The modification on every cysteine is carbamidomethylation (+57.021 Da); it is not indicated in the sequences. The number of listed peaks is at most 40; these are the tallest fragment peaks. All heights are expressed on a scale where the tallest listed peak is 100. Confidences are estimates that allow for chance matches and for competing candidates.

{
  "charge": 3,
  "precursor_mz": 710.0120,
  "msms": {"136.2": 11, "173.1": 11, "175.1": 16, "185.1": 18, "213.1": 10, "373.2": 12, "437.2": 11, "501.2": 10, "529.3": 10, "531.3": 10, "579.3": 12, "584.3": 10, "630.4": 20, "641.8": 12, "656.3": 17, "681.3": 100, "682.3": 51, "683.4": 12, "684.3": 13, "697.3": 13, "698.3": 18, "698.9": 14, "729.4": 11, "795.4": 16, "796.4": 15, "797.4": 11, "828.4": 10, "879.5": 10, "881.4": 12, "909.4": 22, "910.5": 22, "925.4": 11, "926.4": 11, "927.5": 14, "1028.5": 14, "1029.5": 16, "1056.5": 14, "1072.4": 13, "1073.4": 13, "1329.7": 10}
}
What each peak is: y1+ (175.1), a2+ (185.1), b2+ (213.1), y3+ (437.2), b9++ (529.3), y4+ (584.3), y5+ (681.3), y5+ iso1 (682.3), b7+ (795.4), y6+ (796.4), b8+ (909.4), y7+ (925.4), b9+ (1056.5), y8+ (1072.4)
Best candidate: LVTRPNNNFFEDPFFDR
Conf.: 0.99
Other possibilities: -
PTMs: none; Chemical formula: C98H138N26O28; Precursor mass error: -1.5 ppm; Share of listed intensity explained: 48%; Bond coverage: 10 of 16; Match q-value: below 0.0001; Measured neutral mass: 2127.014 Da

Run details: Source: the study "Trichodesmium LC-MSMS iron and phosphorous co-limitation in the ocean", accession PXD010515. This one is from Trichodesmium erythraeum IMS101. Peptides were generated by digestion with trypsin. Instrument used: Orbitrap Fusion. Fragment masses are of low resolution, good to about 0.5 m/z.